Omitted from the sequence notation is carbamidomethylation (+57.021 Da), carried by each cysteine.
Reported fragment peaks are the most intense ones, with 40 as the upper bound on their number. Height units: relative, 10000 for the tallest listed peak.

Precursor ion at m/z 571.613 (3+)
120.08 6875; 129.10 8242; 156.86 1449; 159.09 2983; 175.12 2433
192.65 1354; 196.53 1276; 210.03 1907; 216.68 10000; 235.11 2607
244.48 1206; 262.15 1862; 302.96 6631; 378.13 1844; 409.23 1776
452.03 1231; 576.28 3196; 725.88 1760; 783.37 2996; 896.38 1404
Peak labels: 120.08 = imm F, 175.12 = y1, 235.11 = a2, 262.15 = y2, 378.13 = b3, 409.23 = y7^2, 576.28 = y5, 725.88 = y12^2, 783.37 = y13^2, 896.38 = b7
Best match: FDDFQKDLKANESR, near certain, 99%
Modified residues: none
Intensity explained: 42%
Bonds covered: 7 of 13
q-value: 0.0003
Source protein: Spectrin alpha chain, non-erythrocytic 1 (SPTAN1, Q13813)
Residues: 1133-1146
Stretches of unproven order: F4-D7, L8-K9, A10-E12

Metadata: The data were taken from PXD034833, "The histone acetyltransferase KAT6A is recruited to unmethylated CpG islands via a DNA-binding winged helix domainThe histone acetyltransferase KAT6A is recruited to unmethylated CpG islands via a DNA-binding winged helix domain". organism=Homo sapiens. Sample details: strain: HEK293; material: cells; extract: FLAG immunoprecipitation. Protease: trypsin. Fragmentation by HCD; spectra measured on Q Exactive HF.